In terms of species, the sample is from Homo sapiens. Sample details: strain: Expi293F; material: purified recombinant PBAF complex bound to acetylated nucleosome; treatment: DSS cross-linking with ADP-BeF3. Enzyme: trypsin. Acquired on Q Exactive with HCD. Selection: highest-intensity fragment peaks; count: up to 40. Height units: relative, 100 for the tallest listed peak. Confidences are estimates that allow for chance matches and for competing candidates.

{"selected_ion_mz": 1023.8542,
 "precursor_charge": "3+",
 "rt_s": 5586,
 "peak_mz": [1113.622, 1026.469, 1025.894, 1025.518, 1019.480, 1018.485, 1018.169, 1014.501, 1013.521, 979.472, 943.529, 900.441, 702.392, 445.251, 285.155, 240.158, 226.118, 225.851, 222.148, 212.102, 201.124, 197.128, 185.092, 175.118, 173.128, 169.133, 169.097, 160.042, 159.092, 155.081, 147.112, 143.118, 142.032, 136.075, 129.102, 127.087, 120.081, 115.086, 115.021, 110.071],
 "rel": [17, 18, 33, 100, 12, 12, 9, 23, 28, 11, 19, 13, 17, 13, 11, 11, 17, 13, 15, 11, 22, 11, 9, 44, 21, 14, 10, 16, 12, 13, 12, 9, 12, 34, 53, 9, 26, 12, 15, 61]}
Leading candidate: (cam)-VQNTSLEAIVQNASSDNQGIQLSAVQAAR
Assignment confidence: 30%
Annotation: 129.102 -> a1, 175.118 -> y1, 285.155 -> b2, 445.251 -> y4, 702.392 -> y7, 900.441 -> b8, 943.529 -> y9, 1013.521 -> b9, 1018.169 -> parent-NH3+++